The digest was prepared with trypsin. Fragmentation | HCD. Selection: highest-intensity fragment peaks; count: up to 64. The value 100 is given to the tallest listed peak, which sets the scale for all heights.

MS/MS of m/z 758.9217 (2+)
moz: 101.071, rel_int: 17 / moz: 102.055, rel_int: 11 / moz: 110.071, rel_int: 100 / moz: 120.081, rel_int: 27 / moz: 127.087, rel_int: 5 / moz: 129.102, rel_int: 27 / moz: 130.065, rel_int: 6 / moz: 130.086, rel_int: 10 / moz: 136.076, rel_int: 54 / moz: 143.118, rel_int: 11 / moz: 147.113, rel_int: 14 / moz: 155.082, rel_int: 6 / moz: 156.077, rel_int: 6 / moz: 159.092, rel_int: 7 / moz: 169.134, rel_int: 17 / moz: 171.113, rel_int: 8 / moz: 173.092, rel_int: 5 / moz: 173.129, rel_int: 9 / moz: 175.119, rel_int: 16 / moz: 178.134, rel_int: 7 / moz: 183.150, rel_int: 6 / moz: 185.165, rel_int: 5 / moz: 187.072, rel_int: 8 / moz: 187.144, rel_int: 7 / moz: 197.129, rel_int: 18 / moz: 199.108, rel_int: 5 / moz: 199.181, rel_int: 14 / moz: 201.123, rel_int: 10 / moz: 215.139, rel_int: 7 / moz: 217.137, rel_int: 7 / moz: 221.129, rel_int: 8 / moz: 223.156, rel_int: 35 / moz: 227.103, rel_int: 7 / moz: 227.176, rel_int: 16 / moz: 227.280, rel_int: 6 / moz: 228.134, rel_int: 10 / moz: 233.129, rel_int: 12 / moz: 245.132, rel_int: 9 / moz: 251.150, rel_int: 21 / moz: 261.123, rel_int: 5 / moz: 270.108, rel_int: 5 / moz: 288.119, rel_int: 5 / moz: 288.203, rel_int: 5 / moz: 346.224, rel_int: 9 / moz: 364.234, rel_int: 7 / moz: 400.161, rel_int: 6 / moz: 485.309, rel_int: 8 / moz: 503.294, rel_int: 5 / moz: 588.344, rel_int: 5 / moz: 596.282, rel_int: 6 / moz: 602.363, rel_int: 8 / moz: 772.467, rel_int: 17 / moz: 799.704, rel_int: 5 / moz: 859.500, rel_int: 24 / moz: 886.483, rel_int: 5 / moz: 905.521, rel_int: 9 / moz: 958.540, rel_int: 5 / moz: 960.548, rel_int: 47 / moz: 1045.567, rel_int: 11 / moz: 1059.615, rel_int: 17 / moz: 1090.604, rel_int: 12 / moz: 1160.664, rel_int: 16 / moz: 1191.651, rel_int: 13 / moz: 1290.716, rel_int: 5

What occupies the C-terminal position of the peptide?
Residue: arginine (R).

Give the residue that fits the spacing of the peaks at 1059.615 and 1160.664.
A gap of 101.049 fits threonine (T), residue mass 101.048.

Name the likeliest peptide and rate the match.
GLGETVTSGIVSALGR (99%)

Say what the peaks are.
y1: 175.119
y5: 503.294
y6: 602.363
y8: 772.467
y9: 859.500
y10: 960.548
y11: 1059.615
y12: 1160.664
b2: 171.113
b3: 228.134
a2: 143.118
int(GET-H2O): 270.108
int(GET): 288.119
Imm-E: 102.055

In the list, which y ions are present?
y1, y5, y6, y8, y9, y10, y11 and y12.

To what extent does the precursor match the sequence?
Calculation gives m/z 758.9201, hence an error of +2.1 ppm.

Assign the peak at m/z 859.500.
m/z 859.500, ion y9, the last 9 residues (SGIVSALGR), charge 1+.

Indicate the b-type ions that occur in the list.
b2 and b3.